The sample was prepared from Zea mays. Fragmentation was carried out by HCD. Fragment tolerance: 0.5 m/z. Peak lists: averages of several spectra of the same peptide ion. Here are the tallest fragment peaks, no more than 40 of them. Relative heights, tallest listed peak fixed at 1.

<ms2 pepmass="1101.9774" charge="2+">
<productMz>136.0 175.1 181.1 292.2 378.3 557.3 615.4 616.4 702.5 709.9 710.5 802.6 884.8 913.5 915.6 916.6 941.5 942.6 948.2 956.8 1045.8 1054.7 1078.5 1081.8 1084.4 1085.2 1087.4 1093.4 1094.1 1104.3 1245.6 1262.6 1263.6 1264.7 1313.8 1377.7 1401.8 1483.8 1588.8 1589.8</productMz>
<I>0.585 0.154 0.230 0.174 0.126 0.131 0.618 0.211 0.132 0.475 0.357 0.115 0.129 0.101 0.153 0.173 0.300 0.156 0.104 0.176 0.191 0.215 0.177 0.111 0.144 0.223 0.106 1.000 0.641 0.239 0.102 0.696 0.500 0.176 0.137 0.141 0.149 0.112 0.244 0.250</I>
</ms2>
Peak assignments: [(175.1, "y1"), (292.2, "b2"), (378.3, "y3-17"), (615.4, "y5"), (616.4, "y5 isotope"), (709.9, "y13^2+"), (884.8, "y16^2+"), (913.5, "a8"), (915.6, "y9"), (941.5, "b8"), (942.6, "b8 isotope"), (956.8, "y18^2+"), (1078.5, "y10"), (1093.4, "p-18^2+"), (1245.6, "y12-17"), (1262.6, "y12"), (1263.6, "y12 isotope"), (1401.8, "y13-17"), (1588.8, "b15"), (1589.8, "b15 isotope")]
Likeliest peptide: YQSGGYERPSYGGGEGYYGR [90%]
Mods: none; Monoisotopic mass: 2201.9403 Da